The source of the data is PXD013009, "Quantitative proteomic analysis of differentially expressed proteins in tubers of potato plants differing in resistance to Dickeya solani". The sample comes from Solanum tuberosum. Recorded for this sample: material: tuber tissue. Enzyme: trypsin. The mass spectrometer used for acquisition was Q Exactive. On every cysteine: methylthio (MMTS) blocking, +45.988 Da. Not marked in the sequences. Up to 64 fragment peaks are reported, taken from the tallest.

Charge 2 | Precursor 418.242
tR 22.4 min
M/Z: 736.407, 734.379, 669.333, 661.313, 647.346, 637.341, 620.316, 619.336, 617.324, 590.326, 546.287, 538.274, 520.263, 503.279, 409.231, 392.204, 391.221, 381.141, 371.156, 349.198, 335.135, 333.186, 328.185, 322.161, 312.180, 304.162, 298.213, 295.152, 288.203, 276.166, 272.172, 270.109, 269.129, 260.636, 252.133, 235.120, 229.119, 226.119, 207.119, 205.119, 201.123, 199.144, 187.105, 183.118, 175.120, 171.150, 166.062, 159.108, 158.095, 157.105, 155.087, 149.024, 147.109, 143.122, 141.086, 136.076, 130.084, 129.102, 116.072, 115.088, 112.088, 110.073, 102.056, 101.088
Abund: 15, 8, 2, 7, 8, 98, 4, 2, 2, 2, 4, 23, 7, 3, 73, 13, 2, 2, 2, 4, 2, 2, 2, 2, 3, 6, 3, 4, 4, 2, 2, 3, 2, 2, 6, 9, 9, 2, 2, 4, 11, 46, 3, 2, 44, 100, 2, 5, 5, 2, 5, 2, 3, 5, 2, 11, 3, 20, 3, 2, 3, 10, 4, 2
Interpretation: VVVEPHR
Certainty: confident
Close rivals: none found
Mods: none | Elemental formula: C37H62N12O10 | Matched intensity: 76% | Backbone bonds with an ion: 6 of 6 | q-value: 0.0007 | Neutral mass: 834.469 Da
Peak assignments: {"immonium E": 102.056, "immonium H": 110.073, "immonium R-NH3": 112.088, "y1-NH3": 158.095, "a2": 171.150, "y1": 175.120, "b2": 199.144, "int(VE-CO)": 201.123, "int(VE)": 229.119, "int(PH)": 235.120, "y4-H2O^2": 260.636, "y2-NH3": 295.152, "b3": 298.213, "y2": 312.180, "int(VVE)": 328.185, "y3-H2O": 391.221, "y3-NH3": 392.204, "y3": 409.231, "y4-H2O": 520.263, "y4": 538.274, "y5-H2O": 619.336, "y5-NH3": 620.316, "y5": 637.341, "y6": 736.407}